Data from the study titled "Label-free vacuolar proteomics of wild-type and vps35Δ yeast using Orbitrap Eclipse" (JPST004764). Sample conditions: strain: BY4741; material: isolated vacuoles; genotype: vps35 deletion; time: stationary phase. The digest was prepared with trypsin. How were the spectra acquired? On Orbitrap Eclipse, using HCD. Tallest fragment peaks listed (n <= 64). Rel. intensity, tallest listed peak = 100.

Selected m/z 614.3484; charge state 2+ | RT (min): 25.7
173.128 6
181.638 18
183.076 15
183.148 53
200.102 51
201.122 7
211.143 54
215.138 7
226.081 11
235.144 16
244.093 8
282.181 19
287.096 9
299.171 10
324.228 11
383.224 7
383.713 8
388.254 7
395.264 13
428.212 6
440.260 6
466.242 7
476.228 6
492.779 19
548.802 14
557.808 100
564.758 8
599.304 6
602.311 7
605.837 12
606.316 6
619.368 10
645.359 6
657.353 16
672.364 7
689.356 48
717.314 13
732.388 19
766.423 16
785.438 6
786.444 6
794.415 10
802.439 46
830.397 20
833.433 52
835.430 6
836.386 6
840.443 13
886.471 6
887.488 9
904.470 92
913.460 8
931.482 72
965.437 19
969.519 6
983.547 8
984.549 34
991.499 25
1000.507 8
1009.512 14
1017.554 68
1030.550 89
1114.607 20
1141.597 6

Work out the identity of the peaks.
ion	m/z
y3	388.254
y5	645.359
y6	732.388
y7	833.433
y8	904.470
y9	1017.554
y10	1114.607
y10++	557.808
b2	211.143
b3	324.228
b4	395.264
b8	840.443
y10-H2O++	548.802
a2	183.148
precursor-NH3++	605.837
internal-PLA	282.181
internal-PLATSE	599.304

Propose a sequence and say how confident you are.
1. IPLATSEQLQK (prob. 0.99)
Likely interfering peptide: DNGLLDESPNR, 2+, precursor 615.29. Ions: b3 287.096, y6 717.314, y7 830.397, y9 1000.507